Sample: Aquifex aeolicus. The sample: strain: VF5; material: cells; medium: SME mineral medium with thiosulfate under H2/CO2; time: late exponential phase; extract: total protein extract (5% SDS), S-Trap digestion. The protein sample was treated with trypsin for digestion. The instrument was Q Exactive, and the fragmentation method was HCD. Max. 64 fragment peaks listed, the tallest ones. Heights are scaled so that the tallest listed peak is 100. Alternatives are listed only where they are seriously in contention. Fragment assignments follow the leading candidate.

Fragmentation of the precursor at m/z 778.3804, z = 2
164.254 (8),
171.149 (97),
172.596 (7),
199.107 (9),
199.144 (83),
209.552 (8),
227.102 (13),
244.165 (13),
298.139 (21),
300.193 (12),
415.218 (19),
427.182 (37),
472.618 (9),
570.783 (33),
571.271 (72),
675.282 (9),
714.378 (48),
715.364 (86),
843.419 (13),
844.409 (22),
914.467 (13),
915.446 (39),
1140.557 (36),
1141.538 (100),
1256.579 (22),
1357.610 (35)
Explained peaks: y7 715.364; y8 +E 844.409; y9 +A 915.446; y11 +PE 1141.538; y11^2+ 571.271; y12 +D 1256.579; y13 +T 1357.610; b2 +VV 199.144; b3 +T 300.193; b4 +D 415.218; a2 171.149; int PE-CO 199.107; int PE 227.102; int PEA 298.139; int PEAE 427.182
Proposed peptide: VVTDPEAEPGEGQ(deam)VK
ID confidence: likely
Neutral mass: 1554.746 Da